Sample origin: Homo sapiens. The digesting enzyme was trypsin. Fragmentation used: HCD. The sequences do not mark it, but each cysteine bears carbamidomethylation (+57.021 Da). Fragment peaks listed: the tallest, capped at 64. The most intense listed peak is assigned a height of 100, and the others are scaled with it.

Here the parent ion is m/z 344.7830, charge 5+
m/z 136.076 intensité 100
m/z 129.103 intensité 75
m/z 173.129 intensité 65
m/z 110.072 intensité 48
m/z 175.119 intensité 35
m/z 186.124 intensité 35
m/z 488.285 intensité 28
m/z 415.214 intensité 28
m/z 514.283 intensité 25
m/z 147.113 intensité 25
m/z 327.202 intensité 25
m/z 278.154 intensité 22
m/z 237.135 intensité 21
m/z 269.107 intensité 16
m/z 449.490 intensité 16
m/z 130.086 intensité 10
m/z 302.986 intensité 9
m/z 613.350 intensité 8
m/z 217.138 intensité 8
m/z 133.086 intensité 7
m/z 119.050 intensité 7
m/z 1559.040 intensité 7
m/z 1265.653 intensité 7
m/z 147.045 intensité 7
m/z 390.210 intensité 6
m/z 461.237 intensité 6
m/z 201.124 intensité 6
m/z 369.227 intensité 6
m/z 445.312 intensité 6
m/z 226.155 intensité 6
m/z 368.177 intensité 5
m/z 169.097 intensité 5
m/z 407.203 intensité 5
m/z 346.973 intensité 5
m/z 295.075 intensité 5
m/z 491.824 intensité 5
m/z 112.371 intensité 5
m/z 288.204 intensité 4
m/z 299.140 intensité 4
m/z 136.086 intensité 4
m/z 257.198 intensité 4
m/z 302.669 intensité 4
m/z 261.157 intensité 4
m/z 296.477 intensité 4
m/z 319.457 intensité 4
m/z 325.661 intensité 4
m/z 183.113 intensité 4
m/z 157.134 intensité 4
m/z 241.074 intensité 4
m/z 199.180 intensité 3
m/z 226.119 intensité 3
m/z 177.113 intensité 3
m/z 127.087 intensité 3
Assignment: KKDKDNTYNVVHMK, probability 0.90
PTMs: none
Calculated monoisotopic mass: 1718.8774 Da
Intensity explained: 51%
From protein: Dual specificity tyrosine-phosphorylation-regulated kinase 4 (DYRK4, Q9NR20)
Location: 157-170
Organism: Homo sapiens
Observed mass: 1718.879 Da
Ion assignments: 136.076: imm. Y | 129.103: b2 2+ | 110.072: imm. H | 415.214: y3 | 514.283: y4 | 147.113: y1 | 278.154: y2 | 237.135: internal VH | 269.107: internal HM | 130.086: y1-NH3 | 613.350: y5 | 368.177: internal VHM | 257.198: b2